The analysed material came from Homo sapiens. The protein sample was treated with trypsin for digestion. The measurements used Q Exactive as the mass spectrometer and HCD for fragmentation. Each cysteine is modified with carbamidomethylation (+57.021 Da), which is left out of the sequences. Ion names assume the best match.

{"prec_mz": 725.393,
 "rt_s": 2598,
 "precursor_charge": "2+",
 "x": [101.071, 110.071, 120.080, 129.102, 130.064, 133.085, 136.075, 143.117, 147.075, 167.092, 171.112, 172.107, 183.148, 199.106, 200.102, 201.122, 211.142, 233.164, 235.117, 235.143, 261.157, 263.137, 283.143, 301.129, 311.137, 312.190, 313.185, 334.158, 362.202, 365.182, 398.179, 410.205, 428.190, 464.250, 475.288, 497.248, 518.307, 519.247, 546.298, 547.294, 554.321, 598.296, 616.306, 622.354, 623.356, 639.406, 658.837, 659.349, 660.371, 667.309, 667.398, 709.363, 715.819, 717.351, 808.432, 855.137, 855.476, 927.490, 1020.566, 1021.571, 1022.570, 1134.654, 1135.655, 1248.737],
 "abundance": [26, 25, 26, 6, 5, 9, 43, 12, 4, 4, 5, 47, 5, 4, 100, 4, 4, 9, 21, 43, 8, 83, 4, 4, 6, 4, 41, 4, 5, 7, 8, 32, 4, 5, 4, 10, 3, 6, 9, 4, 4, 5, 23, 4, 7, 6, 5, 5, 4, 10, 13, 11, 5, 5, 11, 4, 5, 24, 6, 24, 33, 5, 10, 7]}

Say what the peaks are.
110.071 is imm. H, 120.080 is imm. F, 136.075 is imm. Y, 171.112 is internal TP-CO, 183.148 is internal LP-CO, 199.106 is internal TP, 201.122 is y2-H2O, 211.142 is internal LP, 233.164 is internal FL-CO, 235.117 is internal PH, 235.143 is a2, 261.157 is internal FL, 263.137 is b2, 283.143 is internal YF-CO, 301.129 is internal HY, 311.137 is internal YF, 312.190 is internal PIT, 398.179 is internal PHY, 410.205 is b3, 464.250 is y8++, 497.248 is internal PHYV, 519.247 is y4, 546.298 is internal PITPH, 598.296 is y5-H2O, 616.306 is y5, 709.363 is internal PITPHY, 717.351 is y6, 927.490 is y8, 1022.570 is y9-H2O

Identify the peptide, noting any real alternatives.
VYFLPITPHYVT
Est. probability: 99%
Other contenders: none

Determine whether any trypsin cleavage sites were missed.
There are none.

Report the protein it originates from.
Multifunctional protein CAD (CAD, P27708), residues 450 to 461.

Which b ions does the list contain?
b2 and b3.

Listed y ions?
y4, y5, y6 and y8.